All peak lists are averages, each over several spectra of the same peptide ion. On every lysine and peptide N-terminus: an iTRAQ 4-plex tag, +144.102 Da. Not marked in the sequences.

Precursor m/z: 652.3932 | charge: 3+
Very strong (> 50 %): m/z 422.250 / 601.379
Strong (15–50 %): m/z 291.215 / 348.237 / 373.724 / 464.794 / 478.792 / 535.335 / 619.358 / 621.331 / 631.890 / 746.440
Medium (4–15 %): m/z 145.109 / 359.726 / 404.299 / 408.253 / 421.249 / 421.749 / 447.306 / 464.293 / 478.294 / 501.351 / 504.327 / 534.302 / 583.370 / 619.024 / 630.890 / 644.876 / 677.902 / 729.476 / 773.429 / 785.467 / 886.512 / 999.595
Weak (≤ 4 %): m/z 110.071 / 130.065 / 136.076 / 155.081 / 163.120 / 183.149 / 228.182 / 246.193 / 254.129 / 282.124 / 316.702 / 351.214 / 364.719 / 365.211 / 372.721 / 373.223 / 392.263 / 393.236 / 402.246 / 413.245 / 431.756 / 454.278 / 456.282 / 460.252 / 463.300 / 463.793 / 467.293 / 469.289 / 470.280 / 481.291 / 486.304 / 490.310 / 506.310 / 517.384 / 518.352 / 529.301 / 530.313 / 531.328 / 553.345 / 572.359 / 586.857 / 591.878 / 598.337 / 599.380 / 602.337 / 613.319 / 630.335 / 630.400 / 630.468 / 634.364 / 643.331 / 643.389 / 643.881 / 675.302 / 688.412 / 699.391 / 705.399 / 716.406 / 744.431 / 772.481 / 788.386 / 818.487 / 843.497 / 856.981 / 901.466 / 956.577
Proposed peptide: TKNNPILLGDPGVGK
Est. probability: 0.99
Calculated mass: 1954.1577 Da; Share of listed intensity explained: 56%; Backbone bonds with an ion: 13 of 14; Order not fixed by the main ion series: T1-K2
Peak identities: 145.11 (tag ion) | 155.08 (internal PG) | 291.22 (y1+) | 316.70 (b3++) | 348.24 (y2+) | 364.72 (b4-H2O++) | 365.21 (b4-NH3++) | 373.72 (b4++) | 413.25 (b5-H2O++) | 422.25 (b5++) | 447.31 (y3+) | 470.28 (b6-NH3++) | 478.79 (b6++) | 504.33 (y4+) | 518.35 (b2+) | 535.34 (b7++) | 591.88 (b8++) | 598.34 (internal KNNP) | 601.38 (y5+) | 677.90 (b10++) | 716.41 (y6+) | 746.44 (b4+) | 773.43 (y7+) | 843.50 (b5+) | 886.51 (y8+) | 956.58 (b6+) | 999.60 (y9+)

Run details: In terms of species, the sample is from Plasmodium falciparum. Peptide fragmentation: HCD.